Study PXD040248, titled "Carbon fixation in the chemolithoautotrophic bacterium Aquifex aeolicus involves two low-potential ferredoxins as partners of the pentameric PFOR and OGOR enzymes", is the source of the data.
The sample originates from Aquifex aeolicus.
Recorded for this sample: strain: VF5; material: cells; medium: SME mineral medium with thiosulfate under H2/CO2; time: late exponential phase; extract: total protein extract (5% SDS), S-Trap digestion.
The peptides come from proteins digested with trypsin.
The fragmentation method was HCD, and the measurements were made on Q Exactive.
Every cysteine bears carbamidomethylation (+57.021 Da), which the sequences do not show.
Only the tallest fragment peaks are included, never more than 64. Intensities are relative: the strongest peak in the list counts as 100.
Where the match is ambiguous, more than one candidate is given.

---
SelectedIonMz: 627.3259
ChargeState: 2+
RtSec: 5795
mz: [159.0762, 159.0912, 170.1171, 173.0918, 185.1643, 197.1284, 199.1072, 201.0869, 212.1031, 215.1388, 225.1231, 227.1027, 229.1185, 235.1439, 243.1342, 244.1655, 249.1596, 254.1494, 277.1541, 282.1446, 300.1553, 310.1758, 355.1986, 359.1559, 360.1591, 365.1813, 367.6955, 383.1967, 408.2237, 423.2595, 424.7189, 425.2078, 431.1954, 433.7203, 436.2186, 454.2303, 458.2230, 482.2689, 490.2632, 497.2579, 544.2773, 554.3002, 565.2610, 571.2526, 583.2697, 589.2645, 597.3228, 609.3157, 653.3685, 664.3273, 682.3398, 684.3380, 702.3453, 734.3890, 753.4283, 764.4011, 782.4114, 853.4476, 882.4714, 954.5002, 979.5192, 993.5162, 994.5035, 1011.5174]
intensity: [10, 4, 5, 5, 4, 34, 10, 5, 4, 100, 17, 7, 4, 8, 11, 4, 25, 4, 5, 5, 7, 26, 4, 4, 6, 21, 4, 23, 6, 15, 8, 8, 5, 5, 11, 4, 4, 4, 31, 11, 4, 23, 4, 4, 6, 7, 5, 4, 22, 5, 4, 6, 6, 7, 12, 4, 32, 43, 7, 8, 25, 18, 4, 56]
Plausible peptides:
1. EIGTAEVMLYK, 0.99
Elemental formula: C56H92N12O18S
Calculated monoisotopic mass: 1252.6373 Da
Bond coverage: 8 of 10
From protein: Sulfur oxidation protein SoxB (soxB, O67671)
Fragment ions:
159.08: internal GT
173.09: internal TA
201.09: internal AE
215.14: a2
225.12: b2-H2O
229.12: internal EV
243.13: b2
249.16: internal LY-CO
277.15: internal LY
282.14: b3-H2O
300.16: b3
310.18: y2
359.16: internal GTAE
360.16: internal EVM
383.20: b4-H2O
423.26: y3
431.20: internal AEVM
454.23: b5-H2O
497.26: y9-H2O²⁺
554.30: y4
583.27: b6-H2O
653.37: y5
682.34: b7-H2O
764.40: y6-H2O
782.41: y6
853.45: y7
954.50: y8
1011.52: y9